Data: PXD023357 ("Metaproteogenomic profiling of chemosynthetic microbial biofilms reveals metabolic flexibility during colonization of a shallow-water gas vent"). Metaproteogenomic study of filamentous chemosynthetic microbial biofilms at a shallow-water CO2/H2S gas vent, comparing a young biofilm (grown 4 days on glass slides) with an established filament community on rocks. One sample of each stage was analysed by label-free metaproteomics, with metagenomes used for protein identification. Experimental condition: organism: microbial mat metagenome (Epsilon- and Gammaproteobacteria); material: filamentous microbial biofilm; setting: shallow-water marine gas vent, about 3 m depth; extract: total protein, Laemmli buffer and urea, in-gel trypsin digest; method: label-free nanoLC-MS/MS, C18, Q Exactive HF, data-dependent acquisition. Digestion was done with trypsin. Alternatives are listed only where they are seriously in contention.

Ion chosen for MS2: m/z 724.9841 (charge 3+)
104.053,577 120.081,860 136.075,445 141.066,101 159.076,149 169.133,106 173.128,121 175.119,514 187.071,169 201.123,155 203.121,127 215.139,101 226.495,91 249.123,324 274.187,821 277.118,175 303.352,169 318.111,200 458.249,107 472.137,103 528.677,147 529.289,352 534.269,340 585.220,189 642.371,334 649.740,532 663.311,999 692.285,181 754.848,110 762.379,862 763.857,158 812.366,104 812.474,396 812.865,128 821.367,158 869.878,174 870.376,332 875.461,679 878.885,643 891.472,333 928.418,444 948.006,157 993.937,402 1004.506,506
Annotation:
ion	m/z
imm(M)	104.05
a2	159.08
y1	175.12
b2	187.07
y2	274.19
b3	318.11
y4	534.27
y5	663.31
y12-H2O 2+	754.85
y6	762.38
y12 2+	763.86
y13-H2O 2+	812.37
y13-H2O 2+ iso1	812.87
y13 2+	821.37
y14-H2O 2+	869.88
y14-NH3 2+	870.38
y7	875.46
y14 2+	878.89
y15 2+	928.42
y16 2+	993.94
y8	1004.51
Peptide: ADMVDDEELLELVEMEVR with a calcium ion in place of two protons (+37.947 Da); the site is not settled
Posterior probability: 90%